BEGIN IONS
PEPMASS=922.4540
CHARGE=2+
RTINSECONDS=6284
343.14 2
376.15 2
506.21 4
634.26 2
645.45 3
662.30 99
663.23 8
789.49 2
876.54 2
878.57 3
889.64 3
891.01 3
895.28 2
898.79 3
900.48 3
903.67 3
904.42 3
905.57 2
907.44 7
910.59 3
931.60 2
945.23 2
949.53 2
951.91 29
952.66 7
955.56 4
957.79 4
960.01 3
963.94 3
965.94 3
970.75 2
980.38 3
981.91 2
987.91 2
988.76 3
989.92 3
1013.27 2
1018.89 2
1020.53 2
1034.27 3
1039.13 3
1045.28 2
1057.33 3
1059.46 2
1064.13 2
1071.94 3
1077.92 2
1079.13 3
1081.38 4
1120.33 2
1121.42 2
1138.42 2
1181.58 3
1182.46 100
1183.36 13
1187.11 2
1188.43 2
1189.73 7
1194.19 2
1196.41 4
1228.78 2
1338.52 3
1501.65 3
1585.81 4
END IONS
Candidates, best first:
  [TMT6plex]-LYGAC[Carbamidomethyl]LC[Carbamidomethyl]DPGLYGR (probable, 90%)
Mods: a TMT 6/10/11-plex tag on the N-terminus, carbamidomethylation on C5 and carbamidomethylation on C7 | Chemical formula: C78[13C]4H127N20[15N]O23S2 | Monoisotopic mass: 1842.8960 Da | Bond coverage: 5 of 13 | Taxon: Homo sapiens | Observed mass: 1842.893 Da | Order not fixed by the main ion series: G3-A4, C5-L6, C7-D8, P9-R14
Fragment ions:
| m/z | ion |
|---|---|
| 343.14 | b1 |
| 506.21 | b2 |
| 634.26 | b4 |
| 662.30 | y6 |
| 663.23 | y6 isotope |
| 907.44 | b6 |
| 1182.46 | b8 |
| 1183.36 | b8 isotope |
| 1338.52 | y12 |
| 1501.65 | y13 |

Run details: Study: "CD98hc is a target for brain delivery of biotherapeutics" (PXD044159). Material from Homo sapiens was analysed. Proteins were proteolysed with trypsin. The instrument in this experiment was Orbitrap Fusion; ions were fragmented by CID. Fragment m/z values are accurate only to about 0.5.